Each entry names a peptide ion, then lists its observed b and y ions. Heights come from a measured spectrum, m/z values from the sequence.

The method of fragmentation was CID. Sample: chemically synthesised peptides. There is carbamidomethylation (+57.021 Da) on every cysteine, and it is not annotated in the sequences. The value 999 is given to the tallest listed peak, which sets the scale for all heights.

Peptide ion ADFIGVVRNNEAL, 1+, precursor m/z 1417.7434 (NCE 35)
858.483	20	b8
971.527	20	y9
1086.569	20	b10
1215.612	100	b11
1231.679	999	y11
1286.649	30	b12

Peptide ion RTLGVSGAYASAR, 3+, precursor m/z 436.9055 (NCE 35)
175.119	30	y1
246.156	100	y2
333.188	509	y3
336.195	120	b7^2+
371.714	579	b8^2+
391.693	250	y8^2+
404.225	999	y4
428.262	20	b4
453.246	919	b9^2+
488.764	659	b10^2+
526.280	10	y11^2+
527.330	320	b5
532.280	130	b11^2+
567.289	849	y5
567.799	270	b12^2+
614.362	150	b6
638.326	80	y6
671.383	270	b7
695.347	70	y7
742.421	480	b8
782.379	30	y8
905.484	20	b9

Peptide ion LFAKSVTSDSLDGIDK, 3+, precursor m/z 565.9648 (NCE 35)
261.160	170	b2
262.140	50	y2
323.700	10	b6^2+
330.682	30	y6^2+
332.197	20	b3
374.224	80	b7^2+
375.224	30	y3
417.740	30	b8^2+
432.245	50	y4
460.292	40	b4
475.253	240	b9^2+
518.769	360	b10^2+
525.751	50	y10^2+
547.272	859	y5
575.311	50	b11^2+
618.801	30	y12^2+
632.825	20	b12^2+
646.392	90	b6
660.356	290	y6
661.335	140	b13^2+
682.849	80	y13^2+
718.367	999	y14^2+
747.440	290	b7
775.391	70	b15^2+
791.902	170	y15^2+
834.472	40	b8
862.415	70	y8
949.499	90	b9
1036.531	70	b10